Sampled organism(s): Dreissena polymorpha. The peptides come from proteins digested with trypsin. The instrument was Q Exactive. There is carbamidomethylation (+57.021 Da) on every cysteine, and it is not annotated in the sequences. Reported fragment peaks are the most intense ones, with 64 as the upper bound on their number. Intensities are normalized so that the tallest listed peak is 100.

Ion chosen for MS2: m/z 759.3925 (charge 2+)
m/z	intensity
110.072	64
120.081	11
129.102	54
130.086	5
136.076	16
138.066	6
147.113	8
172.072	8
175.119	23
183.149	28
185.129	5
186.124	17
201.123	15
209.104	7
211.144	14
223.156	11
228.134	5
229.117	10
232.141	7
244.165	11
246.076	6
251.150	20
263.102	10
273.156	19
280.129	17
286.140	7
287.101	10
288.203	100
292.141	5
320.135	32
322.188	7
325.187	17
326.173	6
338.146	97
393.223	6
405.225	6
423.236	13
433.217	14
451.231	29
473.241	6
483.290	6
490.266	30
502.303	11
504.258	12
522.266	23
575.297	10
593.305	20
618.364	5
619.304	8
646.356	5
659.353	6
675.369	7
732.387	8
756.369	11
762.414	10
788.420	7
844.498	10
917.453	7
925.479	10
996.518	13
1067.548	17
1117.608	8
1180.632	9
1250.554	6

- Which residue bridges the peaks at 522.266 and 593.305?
  For a gap of 71.039, the match is alanine (A), with residue mass 71.037.

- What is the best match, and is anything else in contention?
  EAHLAAYSGKPINF
Estimated confidence: near certain

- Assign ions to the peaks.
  {"immonium H": 110.072, "immonium F": 120.081, "immonium Y": 136.076, "int(PI-CO)": 183.149, "int(LA)": 185.129, "int(GK)": 186.124, "int(AH)": 209.104, "int(PI)": 211.144, "int(HL-CO)": 223.156, "int(IN)": 228.134, "int(HL)": 251.150, "y2-NH3": 263.102, "int(SGK)": 273.156, "y2": 280.129, "b3-H2O": 320.135, "int(AHL)": 322.188, "int(PIN)": 325.187, "b3": 338.146, "int(AHLA)": 393.223, "a4": 423.236, "b4-H2O": 433.217, "b4": 451.231, "y4-NH3": 473.241, "y4": 490.266, "b5-H2O": 504.258, "b5": 522.266, "b6-H2O": 575.297, "b6": 593.305, "y5": 618.364, "y12++": 659.353, "b7": 756.369, "y7": 762.414, "y8": 925.479, "y9": 996.518, "y10": 1067.548, "y11": 1180.632}

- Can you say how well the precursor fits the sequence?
  m/z calculated: 759.3910. Resulting error: +2.0 ppm.

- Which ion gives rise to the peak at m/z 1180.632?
  Peak at m/z 1180.632, assigned y11: the last 11 residues (LAAYSGKPINF), charge 1+.

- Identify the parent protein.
  Dihydrolipoyl dehydrogenase (DPMN_117738, A0A9D4GJK4), residues 493 to 506.